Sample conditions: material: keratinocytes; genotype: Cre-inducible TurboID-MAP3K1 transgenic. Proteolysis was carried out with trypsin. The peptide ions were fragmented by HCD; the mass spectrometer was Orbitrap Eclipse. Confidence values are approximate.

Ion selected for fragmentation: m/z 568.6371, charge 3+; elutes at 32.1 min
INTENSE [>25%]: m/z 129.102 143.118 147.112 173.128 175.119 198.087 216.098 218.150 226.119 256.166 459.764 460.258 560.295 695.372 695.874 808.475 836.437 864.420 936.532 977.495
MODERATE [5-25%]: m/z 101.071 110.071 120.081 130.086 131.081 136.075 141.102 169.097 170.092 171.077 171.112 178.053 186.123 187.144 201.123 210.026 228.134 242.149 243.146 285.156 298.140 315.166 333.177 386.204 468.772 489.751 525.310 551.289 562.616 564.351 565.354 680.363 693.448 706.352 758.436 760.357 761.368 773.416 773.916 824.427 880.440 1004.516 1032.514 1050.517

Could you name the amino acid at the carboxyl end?
K = lysine.

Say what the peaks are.
147.112 (y(1)); 218.150 (y(2)); 333.177 (y(3)); 680.363 (y(6)); 880.440 (y(8)); 977.495 (y(9)); 695.372 (y(13)(2+)); 773.416 (y(15)(2+)); 216.098 (b(2)); 315.166 (b(3)); 386.204 (b(4)); 129.102 (y(1)-H2O); 130.086 (y(1)-NH3); 201.123 (y(2)-NH3); 198.087 (b(2)-H2O); 131.081 (a(1)); 228.134 (int(GVA)); 285.156 (int(AVN)); 298.140 (int(PAE)); 120.081 (imm(F)); 695.874 (y(13)(2+) iso1); 773.916 (y(15)(2+) iso1)

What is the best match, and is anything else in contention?
- [Carbamidomethyl]-TGVAVNKPAEFTVDAK (90%)

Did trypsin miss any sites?
There are none.

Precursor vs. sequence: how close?
Theoretical m/z = 568.6369, thus error = +0.3 ppm.

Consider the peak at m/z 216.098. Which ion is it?
m/z 216.098 corresponds to b(2), i.e. the first 2 residues (TG), charge 1+.

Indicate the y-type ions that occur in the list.
y1, y2, y3, y6, y8, y9, y13 and y15.